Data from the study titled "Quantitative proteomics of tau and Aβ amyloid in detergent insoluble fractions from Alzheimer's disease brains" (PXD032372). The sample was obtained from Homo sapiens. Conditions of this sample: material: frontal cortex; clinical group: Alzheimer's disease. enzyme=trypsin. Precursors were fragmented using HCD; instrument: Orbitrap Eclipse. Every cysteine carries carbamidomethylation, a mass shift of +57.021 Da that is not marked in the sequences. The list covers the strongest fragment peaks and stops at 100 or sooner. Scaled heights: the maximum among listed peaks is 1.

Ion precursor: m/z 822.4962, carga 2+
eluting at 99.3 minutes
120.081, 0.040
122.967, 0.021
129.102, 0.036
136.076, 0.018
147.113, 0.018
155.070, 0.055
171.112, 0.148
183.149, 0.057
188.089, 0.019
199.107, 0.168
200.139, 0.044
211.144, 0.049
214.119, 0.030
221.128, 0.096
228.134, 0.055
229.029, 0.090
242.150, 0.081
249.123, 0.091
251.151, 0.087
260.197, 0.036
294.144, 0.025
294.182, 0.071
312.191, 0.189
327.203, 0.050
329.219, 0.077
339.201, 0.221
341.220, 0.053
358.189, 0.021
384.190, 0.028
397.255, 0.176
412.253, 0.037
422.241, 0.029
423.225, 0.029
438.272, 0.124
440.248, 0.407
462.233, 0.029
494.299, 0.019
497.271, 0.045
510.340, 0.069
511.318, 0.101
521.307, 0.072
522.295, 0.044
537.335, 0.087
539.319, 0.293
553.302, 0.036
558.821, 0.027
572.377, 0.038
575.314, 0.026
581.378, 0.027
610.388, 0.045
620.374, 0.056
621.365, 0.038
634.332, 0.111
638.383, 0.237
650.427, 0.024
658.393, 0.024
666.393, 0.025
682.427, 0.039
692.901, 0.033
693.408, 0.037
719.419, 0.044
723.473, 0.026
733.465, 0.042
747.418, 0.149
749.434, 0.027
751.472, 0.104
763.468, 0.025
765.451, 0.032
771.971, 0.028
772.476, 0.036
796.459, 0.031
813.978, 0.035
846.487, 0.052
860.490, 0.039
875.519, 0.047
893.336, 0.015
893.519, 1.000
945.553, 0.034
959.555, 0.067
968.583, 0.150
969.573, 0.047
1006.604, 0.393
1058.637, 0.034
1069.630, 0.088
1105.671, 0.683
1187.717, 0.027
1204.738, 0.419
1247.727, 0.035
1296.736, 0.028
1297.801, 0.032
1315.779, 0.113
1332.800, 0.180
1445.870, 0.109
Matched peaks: 147.113: y1, 260.197: y2, 397.255: y3, 510.340: y4, 581.378: y5, 682.427: y6, 796.459: y7, 893.519: y8, 1006.604: y9, 1105.671: y10, 1204.738: y11, 1332.800: y12, 1445.870: y13, 771.971: y14^2, 199.107: b2, 312.191: b3, 440.248: b4, 539.319: b5, 638.383: b6, 751.472: b7, 1247.727: b12, 692.901: b13^2, 749.434: b14^2, 129.102: y1-H2O, 875.519: y8-H2O, 1187.717: y11-NH3, 1315.779: y12-NH3, 658.393: y12-NH3^2, 294.182: b3-H2O, 422.241: b4-H2O, 423.225: b4-NH3, 521.307: b5-H2O, 522.295: b5-NH3, 620.374: b6-H2O, 621.365: b6-NH3, 733.465: b7-H2O, 171.112: a2, 412.253: a4, 610.388: a6, 723.473: a7, 813.978: parent-NH3^2, 183.149: PL-CO internal, 200.139: QV-CO internal, 211.144: PL internal, 228.134: QV internal, 242.150: LQ internal, 251.151: LH internal, 327.203: QVV internal, 339.201: PLQ internal, 341.220: LQV internal, 384.190: PNTA internal, 438.272: PLQV internal, 497.271: PNTAL internal, 537.335: PLQVV internal, 634.332: PNTALH internal, 650.427: PLQVVL internal, 693.408: b13^2 iso1, 772.476: y14^2 iso1
Sequence: TPLQVVLPNTALHLK [secure]
Modifications: none
Formula: C76H130N20O20
Theoretical neutral mass: 1642.9770 Da
Precursor error: +0.5 ppm
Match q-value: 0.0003
Protein: Major vault protein (MVP, Q14764)
Protein positions: 110-124
Protein's organism: Homo sapiens
Precursor neutral mass: 1642.978 Da
Peptide ends: one end was not made by the enzyme